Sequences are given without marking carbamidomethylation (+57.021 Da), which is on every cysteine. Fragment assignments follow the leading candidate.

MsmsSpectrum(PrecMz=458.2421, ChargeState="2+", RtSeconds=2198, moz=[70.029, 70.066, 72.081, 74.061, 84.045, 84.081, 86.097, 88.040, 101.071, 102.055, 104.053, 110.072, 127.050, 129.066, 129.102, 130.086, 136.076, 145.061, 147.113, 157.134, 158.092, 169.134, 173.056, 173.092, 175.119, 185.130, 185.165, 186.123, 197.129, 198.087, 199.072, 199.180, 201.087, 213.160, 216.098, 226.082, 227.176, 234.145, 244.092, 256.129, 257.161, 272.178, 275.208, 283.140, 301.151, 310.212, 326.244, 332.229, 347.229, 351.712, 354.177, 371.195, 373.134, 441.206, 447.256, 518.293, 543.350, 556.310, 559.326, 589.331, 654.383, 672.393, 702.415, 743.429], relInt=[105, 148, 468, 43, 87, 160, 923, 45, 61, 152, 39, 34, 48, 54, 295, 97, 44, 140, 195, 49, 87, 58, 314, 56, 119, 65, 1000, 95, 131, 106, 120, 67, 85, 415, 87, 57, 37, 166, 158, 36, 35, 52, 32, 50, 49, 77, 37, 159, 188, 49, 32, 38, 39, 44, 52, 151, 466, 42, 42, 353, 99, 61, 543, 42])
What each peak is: 70.066 -> Imm-P; 72.081 -> Imm-V; 84.045 -> Imm-E-H2O; 84.081 -> Imm-K-NH3; 86.097 -> Imm-L/I; 88.040 -> a1; 101.071 -> GA-CO internal; 102.055 -> Imm-E; 129.066 -> GA internal; 129.102 -> y1-H2O; 130.086 -> y1-NH3; 145.061 -> a2; 147.113 -> y1; 169.134 -> PV-CO internal; 173.056 -> b2; 173.092 -> AE-CO internal; 185.165 -> VL-CO internal; 197.129 -> PV internal; 201.087 -> AE internal; 213.160 -> VL internal; 216.098 -> a3; 226.082 -> b3-H2O; 234.145 -> y2; 244.092 -> b3; 272.178 -> y5 2+; 310.212 -> PVL internal; 347.229 -> y3; 373.134 -> b4; 543.350 -> y5; 654.383 -> y6-H2O; 672.393 -> y6; 743.429 -> y7
Sequence: N(deam)GAEPVLSK, 0.98
PTMs: deamidation on N1 | Mass error: -1.4 ppm | Cleavages seen: 6 of 8 | Neutral mass: 914.470 Da | Residues whose order the peaks leave open: N1-G2, P5-V6

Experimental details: Sample source (organism): Segatella baroniae B14. Experimental condition: strain: B14; material: cells; medium: M2-B. Proteins were cut into peptides with trypsin. Acquisition: HCD on Q Exactive HF.